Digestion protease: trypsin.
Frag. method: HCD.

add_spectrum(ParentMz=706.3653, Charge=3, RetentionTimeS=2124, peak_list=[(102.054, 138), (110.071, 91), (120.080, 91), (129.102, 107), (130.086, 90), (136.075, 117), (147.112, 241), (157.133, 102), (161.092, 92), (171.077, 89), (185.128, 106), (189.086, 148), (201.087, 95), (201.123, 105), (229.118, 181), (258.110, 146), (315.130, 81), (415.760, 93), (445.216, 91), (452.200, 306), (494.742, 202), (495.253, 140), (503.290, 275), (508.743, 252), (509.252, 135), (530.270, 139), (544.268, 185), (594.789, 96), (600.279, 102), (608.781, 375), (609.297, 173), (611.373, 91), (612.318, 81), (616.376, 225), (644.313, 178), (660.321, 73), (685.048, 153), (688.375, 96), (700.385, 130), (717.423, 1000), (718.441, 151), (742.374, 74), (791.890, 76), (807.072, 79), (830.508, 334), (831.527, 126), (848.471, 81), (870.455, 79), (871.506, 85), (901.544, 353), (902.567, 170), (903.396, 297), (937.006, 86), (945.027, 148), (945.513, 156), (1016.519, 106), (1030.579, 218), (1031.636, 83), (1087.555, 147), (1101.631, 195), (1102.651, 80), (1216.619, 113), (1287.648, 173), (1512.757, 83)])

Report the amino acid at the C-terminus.
Lysine [K].

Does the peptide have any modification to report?
Yes, record oxidation on M3.

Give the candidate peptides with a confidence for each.
VEM[+15.9949]ERQNLAEAITLAERK
Estimated confidence: probable, 90%

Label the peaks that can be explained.
102.054 imm E, 129.102 y1-H2O, 130.086 y1-NH3, 147.112 y1, 157.133 int. LA-CO, 185.128 int. LA, 201.087 int. AE, 201.123 a2, 229.118 b2, 415.760 y7^2, 452.200 b7^2, 503.290 y4, 508.743 b8^2, 544.268 b9^2, 600.279 b10-NH3^2, 608.781 b10^2, 616.376 y5, 644.313 b11^2, 700.385 y6-NH3, 717.423 y6, 742.374 b13-H2O^2, 830.508 y7, 901.544 y8, 903.396 b7, 1030.579 y9, 1101.631 y10

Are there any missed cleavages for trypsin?
2, C-terminal to R5 and R17.

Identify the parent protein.
Golgin subfamily A member 5 (GOLGA5, Q8TBA6), residues 382 to 399.